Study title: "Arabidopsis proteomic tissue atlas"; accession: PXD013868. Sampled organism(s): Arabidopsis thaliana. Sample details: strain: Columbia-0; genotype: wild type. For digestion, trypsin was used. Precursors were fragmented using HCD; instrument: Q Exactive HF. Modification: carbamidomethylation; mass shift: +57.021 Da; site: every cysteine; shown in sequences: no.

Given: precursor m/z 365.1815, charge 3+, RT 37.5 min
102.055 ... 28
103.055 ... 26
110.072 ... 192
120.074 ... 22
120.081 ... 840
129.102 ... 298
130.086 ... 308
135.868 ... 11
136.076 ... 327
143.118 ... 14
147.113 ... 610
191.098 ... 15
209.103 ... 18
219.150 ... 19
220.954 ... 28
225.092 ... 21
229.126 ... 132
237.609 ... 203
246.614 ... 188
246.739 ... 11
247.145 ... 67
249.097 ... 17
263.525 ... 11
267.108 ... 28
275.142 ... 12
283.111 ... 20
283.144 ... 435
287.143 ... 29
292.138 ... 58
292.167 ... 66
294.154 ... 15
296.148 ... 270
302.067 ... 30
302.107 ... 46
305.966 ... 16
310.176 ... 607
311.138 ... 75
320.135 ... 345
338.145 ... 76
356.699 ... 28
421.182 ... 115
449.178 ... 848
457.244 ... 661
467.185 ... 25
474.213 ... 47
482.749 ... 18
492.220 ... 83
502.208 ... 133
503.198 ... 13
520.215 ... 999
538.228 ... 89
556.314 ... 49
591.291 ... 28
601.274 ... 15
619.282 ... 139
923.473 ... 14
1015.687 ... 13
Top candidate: EAHEAVFYK - high
PTMs: none; Calculated monoisotopic mass: 1092.5240 Da; Bonds covered: 7 of 8; Measured neutral mass: 1092.523 Da; Residues the ladder does not order: A2-H3
Annotation: 102.055 -> a1 | 110.072 -> immonium H | 120.081 -> immonium F | 129.102 -> y1-H2O | 130.086 -> y1-NH3 | 136.076 -> immonium Y | 147.113 -> y1 | 209.103 -> AH internal | 219.150 -> VF-CO internal | 225.092 -> b4-H2O++ | 229.126 -> y3++ | 247.145 -> VF internal | 249.097 -> HE-H2O internal | 267.108 -> HE internal | 283.144 -> FY-CO internal | 292.167 -> y2-H2O | 310.176 -> y2 | 311.138 -> FY internal | 320.135 -> b3-H2O | 338.145 -> b3 | 449.178 -> b4-H2O | 457.244 -> y3 | 467.185 -> b4 | 474.213 -> b8++ | 482.749 -> y8++ | 520.215 -> b5-H2O | 538.228 -> b5 | 556.314 -> y4 | 619.282 -> b6-H2O